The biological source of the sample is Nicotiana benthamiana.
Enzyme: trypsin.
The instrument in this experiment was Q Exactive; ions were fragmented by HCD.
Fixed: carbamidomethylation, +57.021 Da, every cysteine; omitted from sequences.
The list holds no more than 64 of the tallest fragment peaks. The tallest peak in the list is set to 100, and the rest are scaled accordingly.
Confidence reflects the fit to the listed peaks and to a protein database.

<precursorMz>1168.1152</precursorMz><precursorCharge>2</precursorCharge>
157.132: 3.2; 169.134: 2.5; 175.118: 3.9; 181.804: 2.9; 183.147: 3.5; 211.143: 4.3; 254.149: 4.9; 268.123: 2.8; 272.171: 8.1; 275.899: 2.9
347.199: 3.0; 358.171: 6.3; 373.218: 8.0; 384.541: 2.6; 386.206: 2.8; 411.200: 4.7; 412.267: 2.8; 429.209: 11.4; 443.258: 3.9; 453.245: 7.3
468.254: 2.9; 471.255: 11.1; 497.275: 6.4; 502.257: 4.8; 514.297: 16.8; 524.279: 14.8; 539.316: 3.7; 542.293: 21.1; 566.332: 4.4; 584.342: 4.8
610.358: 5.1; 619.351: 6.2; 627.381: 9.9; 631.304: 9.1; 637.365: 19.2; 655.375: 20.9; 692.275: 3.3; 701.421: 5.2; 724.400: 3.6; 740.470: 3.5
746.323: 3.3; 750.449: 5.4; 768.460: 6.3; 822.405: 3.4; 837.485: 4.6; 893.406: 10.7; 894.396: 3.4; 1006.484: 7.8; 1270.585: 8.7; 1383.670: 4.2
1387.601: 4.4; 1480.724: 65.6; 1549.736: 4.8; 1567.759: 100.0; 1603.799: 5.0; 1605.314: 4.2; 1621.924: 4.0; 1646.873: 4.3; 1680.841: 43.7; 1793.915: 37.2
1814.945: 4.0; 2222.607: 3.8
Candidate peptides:
* AIGGSGVLISPLTYIFDEETPR: near certain
Modifications: none
Chemical formula: C106H167N25O34
Monoisotopic mass: 2334.2107 Da
Intensity explained: 74%
Precursor neutral mass: 2334.216 Da
Ions assigned: a2 (157.13), y1 (175.12), internal PL-CO (183.15), internal PL (211.14), y2 (272.17), y3 (373.22), b5 (386.21), y4 (502.26), a7 (514.30), b7-H2O (524.28), b7 (542.29), a8 (627.38), y5 (631.30), b8-H2O (637.37), b8 (655.38), y6 (746.32), b9-H2O (750.45), b9 (768.46), b10-H2O (837.49), y7 (893.41), y8 (1006.48), y10 (1270.59), y11 (1383.67), y12 (1480.72), y13-H2O (1549.74), y13 (1567.76), y14 (1680.84), y15 (1793.92)